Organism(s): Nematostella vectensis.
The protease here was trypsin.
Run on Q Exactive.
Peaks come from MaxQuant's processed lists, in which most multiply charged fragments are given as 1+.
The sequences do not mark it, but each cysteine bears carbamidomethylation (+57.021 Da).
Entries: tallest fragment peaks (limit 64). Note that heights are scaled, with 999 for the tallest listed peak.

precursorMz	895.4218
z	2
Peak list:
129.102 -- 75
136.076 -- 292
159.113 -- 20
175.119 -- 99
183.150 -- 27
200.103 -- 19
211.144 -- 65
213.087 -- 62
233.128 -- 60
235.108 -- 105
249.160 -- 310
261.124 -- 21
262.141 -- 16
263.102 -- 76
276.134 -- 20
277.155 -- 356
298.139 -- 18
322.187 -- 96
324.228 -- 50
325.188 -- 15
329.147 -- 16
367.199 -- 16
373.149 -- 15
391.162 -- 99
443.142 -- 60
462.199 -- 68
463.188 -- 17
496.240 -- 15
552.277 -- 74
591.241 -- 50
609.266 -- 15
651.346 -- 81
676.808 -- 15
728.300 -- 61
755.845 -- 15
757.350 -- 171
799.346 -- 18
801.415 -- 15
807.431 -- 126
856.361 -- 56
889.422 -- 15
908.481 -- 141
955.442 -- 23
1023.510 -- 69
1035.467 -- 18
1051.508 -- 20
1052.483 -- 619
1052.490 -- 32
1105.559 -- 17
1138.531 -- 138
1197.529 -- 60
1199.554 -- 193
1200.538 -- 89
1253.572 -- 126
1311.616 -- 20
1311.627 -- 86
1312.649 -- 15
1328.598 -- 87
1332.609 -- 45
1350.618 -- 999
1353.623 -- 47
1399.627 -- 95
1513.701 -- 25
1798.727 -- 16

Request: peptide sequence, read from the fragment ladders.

The precursor at m/z 895.4218 with charge 2+ has a neutral mass of 1788.829 Da.

y ladder (C-terminus first), start = water + proton (19.018):
y1 175.119: +156.101 = R
y2 322.187: +147.068 = F
y4 552.277: +230.090 = possibly E + T, or M + V (order not shown)
y5 651.346: +99.069 = V
y ion 807.431: +156.085 = possibly R, or G + V (order not shown)
y ion 908.481: +101.050 = T
y ion 1023.510: +115.029 = D
y ion 1138.531: +115.021 = D
y ion 1253.572: +115.041 = D
y ion 1350.618: +97.046 = P
y ion 1513.701: +163.083 = Y
End of the y ladder to MH+: 276.14 = possibly L/I + Y (order not shown)

These singly charged ions give only part of the sequence: {276.14}YPDDDT{156.085}V{230.090}FR.

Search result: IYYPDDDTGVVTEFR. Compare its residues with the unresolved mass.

The gap of 276.14 is IY, calculated 276.147.
The gap of 156.085 is GV, calculated 156.090.
The gap of 230.090 is TE, calculated 230.090.
Peptide mass: 1788.821 Da (calculated).

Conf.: 0.99
Ions assigned:
- 136.076: imm. Y
- 175.119: y(1)
- 213.087: PD internal
- 233.128: YP-CO internal
- 249.160: a(2)
- 261.124: YP internal
- 277.155: b(2)
- 322.187: y(2)
- 443.142: PDDD internal
- 552.277: y(4)
- 651.346: y(5)
- 757.350: y(13)^2
- 807.431: y(7)
- 908.481: y(8)
- 1023.510: y(9)
- 1138.531: y(10)
- 1253.572: y(11)
- 1332.609: y(12)-H2O
- 1350.618: y(12)
- 1513.701: y(13)